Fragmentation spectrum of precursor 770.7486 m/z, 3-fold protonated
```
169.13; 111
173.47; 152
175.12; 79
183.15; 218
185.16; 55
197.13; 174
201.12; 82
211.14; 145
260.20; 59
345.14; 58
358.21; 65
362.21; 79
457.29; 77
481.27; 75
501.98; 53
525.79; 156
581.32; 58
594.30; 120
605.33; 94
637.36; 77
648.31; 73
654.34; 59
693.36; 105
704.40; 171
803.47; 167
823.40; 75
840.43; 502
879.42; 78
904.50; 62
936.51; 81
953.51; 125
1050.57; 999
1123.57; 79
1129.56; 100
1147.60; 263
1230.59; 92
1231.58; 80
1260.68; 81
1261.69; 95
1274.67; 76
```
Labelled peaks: int. VT (201.12), b2-NH3 (211.14), int. PIF (358.21), y3 (362.21), y9²⁺ (525.79), y5 (594.30), b5 (605.33), y11-H2O²⁺ (637.36), y6 (693.36), b6 (704.40), b7 (803.47), y7-NH3 (823.40), y7 (840.43), b8 (904.50), y8 (953.51), y9 (1050.57), b10 (1147.60), b11 (1260.68), b11 iso1 (1261.69), y11-NH3 (1274.67)
Proposed sequence: VKDVYVVTDQIPIFVTMSQK - 0.99
Calculated monoisotopic mass: 2309.2341 Da; Precursor error: -4.4 ppm; Share of listed intensity explained: 66%; Residues the ladder does not order: V1-Y5, D9-Q10, T16-M17, S18-K20

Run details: The analysed material came from Sus scrofa. Enzymatic digestion was performed using trypsin. What were the spectra measured on? Orbitrap Fusion.